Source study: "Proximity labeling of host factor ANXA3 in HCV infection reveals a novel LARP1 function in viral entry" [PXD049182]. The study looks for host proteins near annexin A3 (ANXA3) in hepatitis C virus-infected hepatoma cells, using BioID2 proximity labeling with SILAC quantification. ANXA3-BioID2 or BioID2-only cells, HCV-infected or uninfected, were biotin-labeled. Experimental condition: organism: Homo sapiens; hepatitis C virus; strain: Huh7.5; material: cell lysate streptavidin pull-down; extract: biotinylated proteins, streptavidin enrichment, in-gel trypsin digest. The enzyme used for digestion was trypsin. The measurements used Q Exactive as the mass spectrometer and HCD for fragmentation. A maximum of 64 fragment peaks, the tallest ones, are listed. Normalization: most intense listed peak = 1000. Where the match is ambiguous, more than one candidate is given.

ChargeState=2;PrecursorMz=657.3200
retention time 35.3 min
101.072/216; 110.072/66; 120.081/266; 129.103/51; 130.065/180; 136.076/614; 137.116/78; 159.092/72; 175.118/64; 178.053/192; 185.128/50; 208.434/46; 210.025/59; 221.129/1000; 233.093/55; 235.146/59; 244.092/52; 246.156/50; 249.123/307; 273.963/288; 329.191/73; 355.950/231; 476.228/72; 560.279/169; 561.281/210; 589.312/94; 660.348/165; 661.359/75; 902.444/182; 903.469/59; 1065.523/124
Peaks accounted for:
y(3)	329.191
y(4)	476.228
y(5)	589.312
y(6)	660.348
y(8)	902.444
y(9)	1065.523
b(2)	249.123
y(1)-18	137.116
a(2)	221.129
int. AI	185.128
imm Q	101.072
imm F	120.081
imm Y	136.076
Peptide call: TFYNQAIM(ox)SSK(+8) (prob. 99%)
Molecular formula: C51[13C]6H88N12[15N]2O19S
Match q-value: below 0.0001
Source protein: Methylcrotonoyl-CoA carboxylase beta chain, mitochondrial (MCCC2, Q9HCC0)
Location: 194-204
Observed mass: 1312.625 Da
Order not shown by the fragments: T1-F2, N4-Q5, S9-K11